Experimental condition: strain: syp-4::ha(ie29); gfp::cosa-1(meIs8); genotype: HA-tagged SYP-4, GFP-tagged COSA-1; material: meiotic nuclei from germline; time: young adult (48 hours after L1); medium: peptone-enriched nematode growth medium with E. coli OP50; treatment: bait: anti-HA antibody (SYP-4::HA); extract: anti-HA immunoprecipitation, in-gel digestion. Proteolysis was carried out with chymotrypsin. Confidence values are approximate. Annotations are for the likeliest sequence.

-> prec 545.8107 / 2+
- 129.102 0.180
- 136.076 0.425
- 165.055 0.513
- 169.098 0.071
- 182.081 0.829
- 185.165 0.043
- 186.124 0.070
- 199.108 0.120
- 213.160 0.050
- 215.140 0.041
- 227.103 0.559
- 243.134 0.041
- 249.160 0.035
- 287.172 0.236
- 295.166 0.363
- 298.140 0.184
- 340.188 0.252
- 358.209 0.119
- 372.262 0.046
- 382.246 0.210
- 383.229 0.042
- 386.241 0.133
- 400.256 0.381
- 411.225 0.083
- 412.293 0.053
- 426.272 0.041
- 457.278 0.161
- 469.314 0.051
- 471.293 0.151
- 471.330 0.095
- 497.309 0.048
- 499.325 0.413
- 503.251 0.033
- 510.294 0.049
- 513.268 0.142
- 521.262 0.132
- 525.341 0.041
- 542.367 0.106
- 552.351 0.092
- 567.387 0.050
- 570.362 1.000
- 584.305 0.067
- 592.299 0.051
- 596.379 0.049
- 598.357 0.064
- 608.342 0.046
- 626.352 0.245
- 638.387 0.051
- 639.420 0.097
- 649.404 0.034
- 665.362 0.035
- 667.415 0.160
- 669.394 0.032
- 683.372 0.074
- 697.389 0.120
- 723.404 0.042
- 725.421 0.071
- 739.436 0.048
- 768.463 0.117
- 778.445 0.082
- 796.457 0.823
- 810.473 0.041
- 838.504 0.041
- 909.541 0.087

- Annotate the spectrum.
  136.076 = Y immonium; 169.098 = int. AP; 182.081 = y1; 185.165 = int. IV-CO; 186.124 = int. GK; 199.108 = int. PE-CO; 213.160 = int. IV; 215.140 = int. EL-CO; 227.103 = int. PE; 243.134 = int. EL; 287.172 = b3; 295.166 = y2; 298.140 = int. APE; 340.188 = int. PEL; 372.262 = a4; 382.246 = b4-H2O; 383.229 = b4-NH3; 400.256 = b4; 411.225 = int. APEL; 412.293 = int. KIVA; 471.330 = a5; 499.325 = b5; 503.251 = y4-H2O; 521.262 = y4; 542.367 = a6; 552.351 = b6-H2O; 570.362 = b6; 592.299 = y5; 639.420 = a7; 649.404 = b7-H2O; 667.415 = b7; 768.463 = a8; 778.445 = b8-H2O; 796.457 = b8; 909.541 = b9

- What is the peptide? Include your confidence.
  TGKIVAPELY
P(correct): 99%